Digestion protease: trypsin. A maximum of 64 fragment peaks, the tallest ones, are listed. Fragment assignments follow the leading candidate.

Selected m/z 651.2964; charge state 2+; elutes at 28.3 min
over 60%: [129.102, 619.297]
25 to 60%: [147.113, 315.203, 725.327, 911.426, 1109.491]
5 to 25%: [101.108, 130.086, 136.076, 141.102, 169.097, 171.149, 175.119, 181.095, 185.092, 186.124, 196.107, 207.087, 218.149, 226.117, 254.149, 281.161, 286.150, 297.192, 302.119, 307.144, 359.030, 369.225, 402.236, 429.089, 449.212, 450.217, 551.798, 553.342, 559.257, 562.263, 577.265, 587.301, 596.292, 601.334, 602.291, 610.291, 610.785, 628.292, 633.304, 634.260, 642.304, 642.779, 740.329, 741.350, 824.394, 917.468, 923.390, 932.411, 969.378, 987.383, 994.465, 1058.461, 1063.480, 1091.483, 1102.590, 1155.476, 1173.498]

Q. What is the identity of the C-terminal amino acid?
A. It is lysine (K).

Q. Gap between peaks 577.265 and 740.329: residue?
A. The residue matching the gap of 163.064 is tyrosine (Y), residue mass 163.063.

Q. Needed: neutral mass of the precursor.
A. 1300.578 Da, obtained as 2 × (m/z − 1.00728).

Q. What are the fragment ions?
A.
| m/z | ion |
|---|---|
| 147.113 | y1 +K |
| 218.149 | y2 +A |
| 315.203 | y3 +P |
| 402.236 | y4 +S |
| 562.263 | y5 +C[Carbamidomethyl] |
| 725.327 | y6 +Y |
| 824.394 | y7 +V |
| 911.426 | y8 +S |
| 1058.461 | y9 +M[Oxidation] |
| 1173.498 | y10 +S[Formyl] |
| 577.265 | b5 |
| 740.329 | b6 +Y |
| 987.383 | b8 +C[Carbamidomethyl]S |
| 1155.476 | b10 +PA |
| 129.102 | y1-H2O |
| 130.086 | y1-NH3 |
| 297.192 | y3-H2O |
| 994.465 | y9-CH4SO |
| 1109.491 | y10-CH4SO |
| 226.117 | b2-H2O |
| 559.257 | b5-H2O |
| 923.390 | b8-CH4SO |
| 969.378 | b8-H2O |
| 1091.483 | b10-CH4SO |
| 101.108 | a1 |
| 619.297 | parent-CH4SO²⁺ |
| 642.779 | parent-NH3²⁺ |
| 141.102 | internal-PA-CO |
| 169.097 | internal-PA |
| 185.092 | internal-SP |
| 136.076 | Y immonium |

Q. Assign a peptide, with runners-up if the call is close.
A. {"KS[Formyl]M[Oxidation]SVYC[Carbamidomethyl]SPAK": 0.85, "something else": 0.15}

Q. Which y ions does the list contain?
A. y1, y2, y3, y4, y5, y6, y7, y8, y9 and y10.

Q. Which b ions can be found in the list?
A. b5, b6, b8 and b10.